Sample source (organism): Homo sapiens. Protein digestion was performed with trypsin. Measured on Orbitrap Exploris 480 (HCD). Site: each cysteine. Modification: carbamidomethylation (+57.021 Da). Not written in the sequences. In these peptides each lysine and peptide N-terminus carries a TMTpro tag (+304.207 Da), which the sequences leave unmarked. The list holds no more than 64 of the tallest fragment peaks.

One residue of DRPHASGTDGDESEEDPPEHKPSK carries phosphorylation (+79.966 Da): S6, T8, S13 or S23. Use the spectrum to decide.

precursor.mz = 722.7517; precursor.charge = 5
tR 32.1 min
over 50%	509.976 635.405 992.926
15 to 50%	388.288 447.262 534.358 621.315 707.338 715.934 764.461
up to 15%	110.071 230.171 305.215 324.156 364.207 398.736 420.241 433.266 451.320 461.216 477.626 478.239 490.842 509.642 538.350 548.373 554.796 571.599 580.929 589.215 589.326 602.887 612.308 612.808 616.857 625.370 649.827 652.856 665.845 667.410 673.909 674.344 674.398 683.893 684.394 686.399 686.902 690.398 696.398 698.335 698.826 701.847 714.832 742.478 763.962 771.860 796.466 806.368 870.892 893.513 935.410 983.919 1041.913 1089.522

The modification must be on S13, not on T8, to fit b9++ at 621.315, b11++ at 707.338 and b12++ at 771.860. The assignment to S13 agrees with b9++ at 621.315, b11++ at 707.338 and b12++ at 771.860, while the assignment to S6 does not. The assignment to S13 agrees with y8+++ at 509.976, y3 at 635.405 and y8++ at 764.461, while the assignment to S23 does not. S13 carries the modification: DRPHASGTDGDES[+79.9663]EEDPPEHKPSK.

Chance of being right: 95%
Fragment annotation:
451.320: y1
538.350: y2
635.405: y3
534.358: y4++
602.887: y5++
667.410: y6++
715.934: y7++
477.626: y7+++
764.461: y8++
509.976: y8+++
420.241: b1
621.315: b9++
649.827: b10++
707.338: b11++
771.860: b12++
1041.913: b16++
554.796: b8-H2O++
612.308: b9-H2O++
698.335: b11-H2O++
698.826: b11-NH3++
806.368: b13-H3PO4++
870.892: b14-H3PO4++
935.410: b15-H3PO4++
992.926: b16-H3PO4++
324.156: int PPE
461.216: int PPEH
796.466: int PEHK
893.513: int PPEHK
110.071: imm. H
305.215: tag ion
612.808: b9-H2O++ isotope